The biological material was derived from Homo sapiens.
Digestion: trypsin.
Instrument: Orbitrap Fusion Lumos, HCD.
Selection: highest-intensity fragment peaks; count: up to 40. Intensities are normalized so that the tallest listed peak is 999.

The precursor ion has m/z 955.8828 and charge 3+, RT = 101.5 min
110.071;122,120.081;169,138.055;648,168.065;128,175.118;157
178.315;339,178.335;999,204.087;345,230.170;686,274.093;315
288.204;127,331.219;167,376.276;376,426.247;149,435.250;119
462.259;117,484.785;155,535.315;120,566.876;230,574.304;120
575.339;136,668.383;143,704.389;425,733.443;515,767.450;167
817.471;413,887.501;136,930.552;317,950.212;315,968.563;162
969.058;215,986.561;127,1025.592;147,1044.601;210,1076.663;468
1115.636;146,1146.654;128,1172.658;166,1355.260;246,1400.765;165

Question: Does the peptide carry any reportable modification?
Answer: Yes, the following: a TMT 6/10/11-plex tag on the N-terminus, a TMT 6/10/11-plex tag on K16 and a TMT 6/10/11-plex tag on K19.

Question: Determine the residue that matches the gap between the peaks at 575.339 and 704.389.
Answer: Delta = 129.050; match: glutamate (E) (residue mass 129.043).

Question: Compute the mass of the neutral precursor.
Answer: The calculation (m/z − 1.00728) × 3 returns 2864.627 Da.

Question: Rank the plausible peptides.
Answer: [+229.1629]-TMLELLNQLDGFEATK[+229.1629]NIK[+229.1629]
Confidence: 0.99

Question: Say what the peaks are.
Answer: 120.081 immonium F, 230.170 intact tag, 331.219 b1, 376.276 y1, 462.259 b2, 566.876 y6^2, 575.339 b3, 704.389 b4, 733.443 y9^2, 817.471 b5, 930.552 b6, 950.212 parent-NH3^3, 1044.601 b7, 1172.658 b8, 1400.765 b10

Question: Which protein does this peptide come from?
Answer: 26S proteasome regulatory subunit 8 (PSMC5, P62195), residues 272 to 290.

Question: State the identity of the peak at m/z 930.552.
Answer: m/z 930.552 is b6: the first 6 residues (TMLELL), charge 1+.